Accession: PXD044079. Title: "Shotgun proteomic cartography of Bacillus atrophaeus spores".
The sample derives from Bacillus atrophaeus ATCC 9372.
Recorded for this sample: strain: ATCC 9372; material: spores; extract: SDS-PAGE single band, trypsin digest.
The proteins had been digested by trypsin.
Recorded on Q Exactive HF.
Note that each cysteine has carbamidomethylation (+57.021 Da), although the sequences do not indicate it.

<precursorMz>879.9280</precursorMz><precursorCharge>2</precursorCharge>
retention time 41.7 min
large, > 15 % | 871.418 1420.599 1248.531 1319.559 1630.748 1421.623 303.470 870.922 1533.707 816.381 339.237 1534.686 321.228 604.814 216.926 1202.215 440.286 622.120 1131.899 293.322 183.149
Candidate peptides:
#1 KPITASEEELEENNR (0.90)
Modifications: none
Calculated monoisotopic mass: 1757.8432 Da
Precursor mass error: -1.0 ppm
Matched intensity: 61%
Cleavages seen: 5 of 14
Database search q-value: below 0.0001
Source protein: Ribosomal RNA small subunit methyltransferase H (mraW, A0ABM5LVV4)
Taxon: Bacillus atrophaeus
Order not fixed by the main ion series: S6-R15
What each peak is: [(321.228, "b3-18"), (339.237, "b3"), (440.286, "b4"), (870.922, "p-18^2"), (871.418, "p-17^2"), (1248.531, "y10"), (1319.559, "y11"), (1420.599, "y12"), (1533.707, "y13"), (1630.748, "y14")]